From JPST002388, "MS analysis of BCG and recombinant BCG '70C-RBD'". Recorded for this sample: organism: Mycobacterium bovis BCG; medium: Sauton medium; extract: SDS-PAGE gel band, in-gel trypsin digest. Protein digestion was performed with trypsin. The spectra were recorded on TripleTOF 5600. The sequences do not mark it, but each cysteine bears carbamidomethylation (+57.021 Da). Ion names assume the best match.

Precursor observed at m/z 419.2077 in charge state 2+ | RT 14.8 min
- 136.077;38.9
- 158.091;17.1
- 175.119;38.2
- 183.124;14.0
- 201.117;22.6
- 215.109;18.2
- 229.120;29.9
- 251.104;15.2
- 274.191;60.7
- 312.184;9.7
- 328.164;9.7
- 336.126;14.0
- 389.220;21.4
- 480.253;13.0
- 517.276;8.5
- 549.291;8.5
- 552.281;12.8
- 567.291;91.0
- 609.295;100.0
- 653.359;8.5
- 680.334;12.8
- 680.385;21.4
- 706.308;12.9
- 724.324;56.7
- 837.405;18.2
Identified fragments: 136.077 (Imm-Y); 158.091 (y1-NH3); 175.119 (y1); 229.120 (b2); 274.191 (y2); 389.220 (y3); 552.281 (y4); 609.295 (y5); 706.308 (y6-H2O); 724.324 (y6)
Ranked matches:
- LDGYDVR [confident, 99%]
Molecular formula: C36H56N10O13 | Monoisotopic mass: 836.4028 Da | Mass error: -2.4 ppm | Cleavages seen: 6 of 6 | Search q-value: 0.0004 | Observed mass: 836.401 Da | Residues the ladder does not order: none